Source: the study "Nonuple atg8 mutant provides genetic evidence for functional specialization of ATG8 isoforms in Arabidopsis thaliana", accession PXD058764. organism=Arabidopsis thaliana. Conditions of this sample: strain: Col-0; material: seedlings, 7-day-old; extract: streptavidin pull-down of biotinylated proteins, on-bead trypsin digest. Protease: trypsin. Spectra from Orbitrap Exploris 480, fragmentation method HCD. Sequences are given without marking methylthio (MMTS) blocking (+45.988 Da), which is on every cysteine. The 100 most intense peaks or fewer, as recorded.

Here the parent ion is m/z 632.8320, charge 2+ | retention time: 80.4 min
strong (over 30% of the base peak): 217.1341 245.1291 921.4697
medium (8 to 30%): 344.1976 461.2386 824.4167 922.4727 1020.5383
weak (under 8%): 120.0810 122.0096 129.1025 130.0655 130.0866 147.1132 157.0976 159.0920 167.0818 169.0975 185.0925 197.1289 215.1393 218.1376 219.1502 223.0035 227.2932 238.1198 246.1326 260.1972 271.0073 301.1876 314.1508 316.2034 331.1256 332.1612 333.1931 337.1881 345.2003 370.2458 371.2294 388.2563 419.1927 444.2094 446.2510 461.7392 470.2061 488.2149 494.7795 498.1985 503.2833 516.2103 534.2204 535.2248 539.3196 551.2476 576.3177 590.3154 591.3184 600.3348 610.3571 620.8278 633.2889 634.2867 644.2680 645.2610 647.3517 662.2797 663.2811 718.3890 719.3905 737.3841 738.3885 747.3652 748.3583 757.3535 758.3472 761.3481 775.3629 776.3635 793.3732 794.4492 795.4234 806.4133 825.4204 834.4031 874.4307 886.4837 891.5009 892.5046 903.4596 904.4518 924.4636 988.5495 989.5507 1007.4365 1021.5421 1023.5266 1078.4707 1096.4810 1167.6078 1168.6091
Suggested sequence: PFVPSFSDQLK
Assignment confidence: firm, 99%
Modifications: none | Theoretical neutral mass: 1263.6499 Da | Intensity explained: 83% | Source protein: Probable disease resistance protein At5g45510 (At5g45510, Q8VZC7) | Protein's organism: Arabidopsis thaliana
Peak assignments: 147.1132: y1, 260.1972: y2, 388.2563: y3, 503.2833: y4, 590.3154: y5, 737.3841: y6, 824.4167: y7, 921.4697: y8, 461.2386: y8(2+), 1020.5383: y9, 1167.6078: y10, 245.1291: b2, 344.1976: b3, 129.1025: y1-H2O, 130.0866: y1-NH3, 370.2458: y3-H2O, 371.2294: y3-NH3, 806.4133: y7-H2O, 903.4596: y8-H2O, 217.1341: a2, 316.2034: a3, 157.0976: internal-PS-CO, 167.0818: internal-PS-H2O, 185.0925: internal-PS, 197.1289: internal-VP, 314.1508: internal-PSF-H2O, 331.1256: internal-SDQ, 332.1612: internal-PSF, 419.1927: internal-PSFS, 444.2094: internal-SDQL, 534.2204: internal-PSFSD, 662.2797: internal-PSFSDQ, 120.0810: imm F, 218.1376: a2 M+1, 246.1326: b2 M+1, 345.2003: b3 M+1, 461.7392: y8(2+) M+1, 535.2248: internal-PSFSD M+1, 591.3184: y5 M+1, 663.2811: internal-PSFSDQ M+1, 738.3885: y6 M+1, 825.4204: y7 M+1, 922.4727: y8 M+1, 1021.5421: y9 M+1, 1168.6091: y10 M+1